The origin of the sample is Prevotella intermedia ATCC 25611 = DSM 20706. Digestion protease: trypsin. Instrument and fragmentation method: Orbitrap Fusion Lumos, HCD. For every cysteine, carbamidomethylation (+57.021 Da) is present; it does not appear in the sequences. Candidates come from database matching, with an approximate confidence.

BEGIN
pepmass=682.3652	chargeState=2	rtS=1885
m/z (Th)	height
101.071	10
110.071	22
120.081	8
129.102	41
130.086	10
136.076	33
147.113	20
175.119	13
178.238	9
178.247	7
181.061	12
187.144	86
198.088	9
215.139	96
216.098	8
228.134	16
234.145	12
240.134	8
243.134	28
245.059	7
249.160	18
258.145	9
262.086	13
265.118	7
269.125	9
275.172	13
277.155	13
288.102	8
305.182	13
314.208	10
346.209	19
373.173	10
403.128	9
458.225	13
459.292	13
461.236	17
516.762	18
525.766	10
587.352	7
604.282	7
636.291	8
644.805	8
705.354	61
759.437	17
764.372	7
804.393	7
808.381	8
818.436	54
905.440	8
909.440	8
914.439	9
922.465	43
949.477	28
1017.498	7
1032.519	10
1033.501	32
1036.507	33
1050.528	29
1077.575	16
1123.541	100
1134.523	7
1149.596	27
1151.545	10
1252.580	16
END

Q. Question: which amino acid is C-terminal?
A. K = lysine.

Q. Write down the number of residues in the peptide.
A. 12 residues long.

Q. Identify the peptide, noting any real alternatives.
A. TLVQM[+31.9898]TAQLAQK, fairly high

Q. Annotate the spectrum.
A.
ion	m/z
immonium Q	101.071
y1-H2O	129.102
y1-NH3	130.086
y1	147.113
a2	187.144
b2	215.139
y2-NH3	258.145
y2	275.172
b3	314.208
y3	346.209
y4	459.292
y9-H2O²⁺	516.762
y9²⁺	525.766
y5	587.352
y7	759.437
b8	905.440
y8	922.465
y9-H2O	1032.519
y9-NH3	1033.501
y9	1050.528
y10	1149.596

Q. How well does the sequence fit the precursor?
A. theoretical_mz=682.3661; error=-1.4 ppm.

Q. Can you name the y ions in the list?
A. y1, y2, y3, y4, y5, y7, y8, y9 and y10.